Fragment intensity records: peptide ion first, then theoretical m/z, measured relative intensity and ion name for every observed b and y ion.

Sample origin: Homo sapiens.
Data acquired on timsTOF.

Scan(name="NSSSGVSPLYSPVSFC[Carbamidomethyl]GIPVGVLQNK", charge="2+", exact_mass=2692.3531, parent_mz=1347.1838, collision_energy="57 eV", peaks=[(389.214, 57, "y3+"), (502.298, 47, "y4+"), (532.236, 83, "b6+"), (619.268, 47, "b7+"), (658.388, 51, "y6+"), (716.321, 60, "b8+"), (757.457, 8, "y7+"), (829.405, 100, "b9+"), (854.509, 35, "y8+"), (992.468, 47, "b10+"), (1024.615, 58, "y10+"), (1079.500, 30, "b11+"), (1176.553, 19, "b12+"), (1362.654, 8, "b14+"), (1418.746, 38, "y13+"), (1701.899, 54, "y16+")])

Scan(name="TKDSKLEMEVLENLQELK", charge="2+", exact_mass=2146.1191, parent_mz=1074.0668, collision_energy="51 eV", peaks=[(517.298, 84, "y4+"), (630.382, 100, "y5+"), (673.388, 87, "b6+"), (744.425, 52, "y6+"), (802.430, 55, "b7+"), (873.468, 65, "y7+"), (1062.514, 39, "b9+"), (1403.709, 29, "b12+")])

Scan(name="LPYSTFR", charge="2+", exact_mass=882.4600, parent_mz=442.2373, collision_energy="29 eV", peaks=[(322.187, 30, "y2+"), (423.235, 30, "y3+"), (510.267, 25, "y4+"), (673.330, 100, "y5+"), (770.383, 29, "y6+")])

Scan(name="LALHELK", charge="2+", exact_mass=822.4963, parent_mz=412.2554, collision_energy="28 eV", peaks=[(260.197, 39, "y2+"), (298.213, 36, "b3+"), (389.239, 29, "y3+"), (435.271, 26, "b4+"), (526.298, 100, "y4+"), (564.314, 80, "b5+"), (639.382, 95, "y5+"), (710.420, 65, "y6+")])

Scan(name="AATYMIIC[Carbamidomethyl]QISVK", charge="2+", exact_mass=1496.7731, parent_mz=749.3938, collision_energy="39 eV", peaks=[(246.181, 49, "y2+"), (407.193, 100, "b4+"), (538.233, 94, "b5+"), (574.356, 56, "y5+"), (734.387, 60, "y6+"), (847.471, 84, "y7+"), (960.555, 11, "y8+"), (1091.595, 55, "y9+"), (1351.675, 60, "b12+")])

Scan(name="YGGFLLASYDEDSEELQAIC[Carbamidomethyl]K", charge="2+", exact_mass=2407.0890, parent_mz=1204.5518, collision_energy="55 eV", peaks=[(420.228, 40, "y3+"), (425.182, 73, "b4+"), (538.266, 25, "b5+"), (619.323, 85, "y5+"), (651.350, 49, "b6+"), (722.387, 100, "b7+"), (732.407, 53, "y6+"), (809.419, 52, "b8+"), (861.450, 97, "y7+"), (1087.510, 32, "b10+"), (1192.551, 26, "y10+"), (1686.716, 54, "y14+")])

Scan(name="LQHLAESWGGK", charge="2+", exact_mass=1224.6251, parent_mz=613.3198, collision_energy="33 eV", peaks=[(261.156, 52, "y3+"), (379.209, 50, "b3+"), (447.235, 43, "y4+"), (492.293, 35, "b4+"), (534.267, 79, "y5+"), (563.330, 41, "b5+"), (663.310, 41, "y6+"), (692.373, 44, "b6+"), (734.347, 100, "y7+"), (779.405, 28, "b7+"), (847.431, 37, "y8+"), (965.484, 70, "b8+"), (984.490, 77, "y9+"), (1022.505, 32, "b9+"), (1079.527, 34, "b10+"), (1112.548, 15, "y10+")])

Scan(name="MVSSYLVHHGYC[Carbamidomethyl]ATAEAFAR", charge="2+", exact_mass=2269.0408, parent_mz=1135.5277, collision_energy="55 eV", peaks=[(464.262, 99, "y4+"), (664.341, 14, "y6+"), (681.328, 73, "b6+"), (765.389, 86, "y7+"), (780.396, 52, "b7+"), (836.426, 100, "y8+"), (917.455, 68, "b8+"), (996.457, 69, "y9+"), (1054.514, 53, "b9+"), (1111.535, 10, "b10+"), (1216.542, 94, "y11+"), (1274.599, 53, "b11+"), (1353.600, 58, "y12+"), (1490.659, 57, "y13+")])

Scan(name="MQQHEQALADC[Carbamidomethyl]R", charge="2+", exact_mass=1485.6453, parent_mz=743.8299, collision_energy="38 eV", peaks=[(260.106, 38, "b2+"), (335.150, 54, "y2+"), (388.165, 30, "b3+"), (450.177, 55, "y3+"), (521.214, 100, "y4+"), (525.224, 26, "b4+"), (634.298, 25, "y5+"), (654.266, 81, "b5+"), (705.335, 20, "y6+"), (782.325, 28, "b6+"), (833.393, 28, "y7+"), (853.362, 50, "b7+"), (962.436, 80, "y8+"), (966.446, 28, "b8+"), (1037.483, 19, "b9+"), (1099.495, 56, "y9+"), (1152.510, 27, "b10+"), (1227.553, 19, "y10+")])

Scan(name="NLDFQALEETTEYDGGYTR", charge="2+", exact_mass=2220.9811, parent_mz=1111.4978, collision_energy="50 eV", peaks=[(228.134, 29, "b2+"), (343.161, 54, "b3+"), (439.230, 47, "y3+"), (490.230, 69, "b4+"), (496.251, 44, "y4+"), (553.273, 45, "y5+"), (618.288, 21, "b5+"), (668.300, 31, "y6+"), (689.325, 33, "b6+"), (802.409, 100, "b7+"), (831.363, 48, "y7+"), (931.452, 38, "b8+"), (960.406, 35, "y8+"), (1060.495, 20, "b9+"), (1061.453, 48, "y9+"), (1161.542, 6, "b10+"), (1162.501, 37, "y10+"), (1291.544, 18, "y11+"), (1391.633, 11, "b12+"), (1420.586, 24, "y12+"), (1533.670, 32, "y13+"), (1669.723, 14, "b14+")])

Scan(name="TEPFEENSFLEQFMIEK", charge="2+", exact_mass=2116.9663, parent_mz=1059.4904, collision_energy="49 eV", peaks=[(520.280, 100, "y4+"), (795.407, 7, "y6+"), (924.450, 32, "y7+"), (1037.534, 25, "y8+"), (1184.602, 14, "y9+")])

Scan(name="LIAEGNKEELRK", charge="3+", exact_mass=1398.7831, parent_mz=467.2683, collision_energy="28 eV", peaks=[(416.298, 15, "y3+"), (458.764, 27, "y7++"), (487.275, 64, "y8++"), (545.341, 26, "y4+"), (551.796, 27, "y9++"), (587.315, 100, "y10++"), (643.857, 61, "y11++"), (674.383, 74, "y5+"), (802.478, 15, "y6+"), (916.521, 7, "y7+"), (973.543, 15, "y8+"), (984.500, 13, "b9+"), (1102.585, 12, "y9+")])

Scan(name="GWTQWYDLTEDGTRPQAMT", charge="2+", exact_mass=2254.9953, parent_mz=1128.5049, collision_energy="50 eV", peaks=[(244.108, 37, "b2+"), (345.156, 44, "b3+"), (473.214, 53, "b4+"), (547.254, 100, "y5+"), (659.294, 90, "b5+"), (703.356, 80, "y6+"), (804.403, 46, "y7+"), (822.357, 38, "b6+"), (861.425, 39, "y8+"), (937.384, 29, "b7+"), (976.452, 53, "y9+"), (1050.468, 50, "b8+"), (1105.494, 36, "y10+"), (1151.516, 27, "b9+"), (1206.542, 45, "y11+"), (1280.558, 31, "b10+"), (1319.626, 39, "y12+"), (1434.653, 13, "y13+")])